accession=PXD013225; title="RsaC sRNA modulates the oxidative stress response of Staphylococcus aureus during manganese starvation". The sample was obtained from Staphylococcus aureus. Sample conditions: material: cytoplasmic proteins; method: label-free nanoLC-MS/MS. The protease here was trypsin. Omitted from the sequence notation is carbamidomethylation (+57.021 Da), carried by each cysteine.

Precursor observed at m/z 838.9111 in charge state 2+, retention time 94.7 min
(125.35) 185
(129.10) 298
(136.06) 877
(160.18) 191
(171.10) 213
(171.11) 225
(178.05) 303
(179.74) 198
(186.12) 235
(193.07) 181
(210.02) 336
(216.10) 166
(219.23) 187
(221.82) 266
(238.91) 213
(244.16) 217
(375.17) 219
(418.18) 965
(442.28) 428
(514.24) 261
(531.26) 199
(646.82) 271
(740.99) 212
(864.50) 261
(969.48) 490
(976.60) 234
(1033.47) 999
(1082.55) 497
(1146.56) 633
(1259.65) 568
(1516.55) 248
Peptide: NTMAIISDM(ox)NQPLGR [90%]
Molecular formula: C68H117N21O24S2
Theoretical neutral mass: 1675.8022 Da
Intensity explained: 39%
Backbone bonds with an ion: 5 of 14
Organism: Staphylococcus aureus
Precursor neutral mass: 1675.808 Da
Matched peaks:
(125.35) 185 <none>
(129.10) 298 <none>
(136.06) 877 <none>
(160.18) 191 <none>
(171.10) 213 <none>
(171.11) 225 <none>
(178.05) 303 <none>
(179.74) 198 <none>
(186.12) 235 <none>
(193.07) 181 <none>
(210.02) 336 <none>
(216.10) 166 <b2>
(219.23) 187 <none>
(221.82) 266 <none>
(238.91) 213 <none>
(244.16) 217 <none>
(375.17) 219 <none>
(418.18) 965 <b4>
(442.28) 428 <y4>
(514.24) 261 <b5-NH3>
(531.26) 199 <b5>
(646.82) 271 <none>
(740.99) 212 <none>
(864.50) 261 <none>
(969.48) 490 <none>
(976.60) 234 <none>
(1033.47) 999 <y9>
(1082.55) 497 <none>
(1146.56) 633 <y10>
(1259.65) 568 <y11>
(1516.55) 248 <none>